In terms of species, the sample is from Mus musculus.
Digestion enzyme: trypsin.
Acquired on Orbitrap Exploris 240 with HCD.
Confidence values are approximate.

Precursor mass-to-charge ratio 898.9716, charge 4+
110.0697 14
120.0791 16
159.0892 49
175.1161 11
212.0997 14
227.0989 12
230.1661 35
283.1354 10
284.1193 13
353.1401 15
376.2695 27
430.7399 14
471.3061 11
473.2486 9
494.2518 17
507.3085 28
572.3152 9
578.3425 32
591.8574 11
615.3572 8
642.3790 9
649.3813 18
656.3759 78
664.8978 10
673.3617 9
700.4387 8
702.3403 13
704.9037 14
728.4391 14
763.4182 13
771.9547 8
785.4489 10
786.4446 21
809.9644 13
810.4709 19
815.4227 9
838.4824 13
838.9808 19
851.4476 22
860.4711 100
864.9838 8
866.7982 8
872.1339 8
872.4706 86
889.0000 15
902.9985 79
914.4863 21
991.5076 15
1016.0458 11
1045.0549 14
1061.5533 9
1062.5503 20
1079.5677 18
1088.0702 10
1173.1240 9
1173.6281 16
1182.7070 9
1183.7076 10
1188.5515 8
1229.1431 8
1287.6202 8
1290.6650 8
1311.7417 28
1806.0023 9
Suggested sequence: (tmt)-ENVGPK(tmt)VEPPLGEPEGSLGWAMPNAAMK(tmt)
ID confidence: secure
Modified residues: a TMT 6/10/11-plex tag on the N-terminus, a TMT 6/10/11-plex tag on K6 and a TMT 6/10/11-plex tag on K28
Elemental formula: C152[13C]12H261N36[15N]3O46S2
Calculated mass: 3591.9038 Da
Mass error: -12.9 ppm
Protein: Ras-related GTP-binding protein B (Rragb, Q6NTA4)
Protein's organism: Mus musculus
Observed mass: 3591.857 Da
Order not shown by the fragments: E1-N2, G4-V7, P10-L11, P14-E15, G16-S17, L18-G19
Identified fragments: W immonium at 159.09; PN internal at 212.10; EP internal at 227.10; cleaved tag at 230.17; PNA internal at 283.14; GEP internal at 284.12; y(1) at 376.27; y(6)++ at 430.74; b(2) at 473.25; PPLGE internal at 494.25; y(2) at 507.31; b(3) at 572.32; y(3) at 578.34; b(7)++ at 591.86; y(4) at 649.38; b(8)++ at 656.38; b(9)++ at 704.90; y(5) at 763.42; b(11)++ at 809.96; b(11)++ isotope at 810.47; b(12)++ at 838.48; b(12)++ isotope at 838.98; y(6) at 860.47; b(13)++ at 903.00; y(7) at 991.51; b(15)++ at 1016.05; y(8) at 1062.55; b(17)-NH3++ at 1079.57; b(17)++ at 1088.07; b(19)++ at 1173.12; b(19)++ isotope at 1173.63; b(7) at 1182.71; b(7) isotope at 1183.71; b(8) at 1311.74